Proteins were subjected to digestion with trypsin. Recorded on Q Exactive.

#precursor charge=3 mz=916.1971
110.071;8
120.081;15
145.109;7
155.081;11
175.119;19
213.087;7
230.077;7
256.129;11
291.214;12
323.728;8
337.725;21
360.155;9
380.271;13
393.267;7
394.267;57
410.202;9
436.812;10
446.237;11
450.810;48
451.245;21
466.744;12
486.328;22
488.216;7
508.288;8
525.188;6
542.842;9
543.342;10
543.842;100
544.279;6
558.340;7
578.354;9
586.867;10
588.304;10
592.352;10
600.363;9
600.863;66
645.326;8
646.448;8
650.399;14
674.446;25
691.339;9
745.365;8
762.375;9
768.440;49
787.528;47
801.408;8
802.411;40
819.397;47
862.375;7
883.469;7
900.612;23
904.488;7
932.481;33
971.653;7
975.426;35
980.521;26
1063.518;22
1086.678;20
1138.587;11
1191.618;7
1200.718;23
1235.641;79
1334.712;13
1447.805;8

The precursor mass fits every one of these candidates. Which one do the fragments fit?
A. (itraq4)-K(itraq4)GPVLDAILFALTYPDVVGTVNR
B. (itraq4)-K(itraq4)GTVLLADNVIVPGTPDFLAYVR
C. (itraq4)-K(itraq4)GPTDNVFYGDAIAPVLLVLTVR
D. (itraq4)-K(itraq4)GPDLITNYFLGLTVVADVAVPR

Candidate B. b and y ion matches: 1 for A, 22 for B, 2 for C and 1 for D.

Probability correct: 99%
Marked peaks:
  120.081 imm F
  145.109 tag ion
  155.081 int. PG
  175.119 y1
  213.087 int. PD
  230.077 int. DN
  256.129 int. PGT
  337.725 b4^2
  360.155 int. PDF
  394.267 b5^2
  450.810 b6^2
  486.328 b7^2
  508.288 y4
  543.842 b8^2
  544.279 int. PDFLA
  592.352 b9-NH3^2
  600.863 b9^2
  646.448 a4
  650.399 b10^2
  674.446 b4
  768.440 y6
  787.528 b5
  883.469 y7
  900.612 b6
  971.653 b7
  980.521 y8
  1086.678 b8
  1138.587 y10
  1200.718 b9
  1235.641 y11
  1334.712 y12
  1447.805 y13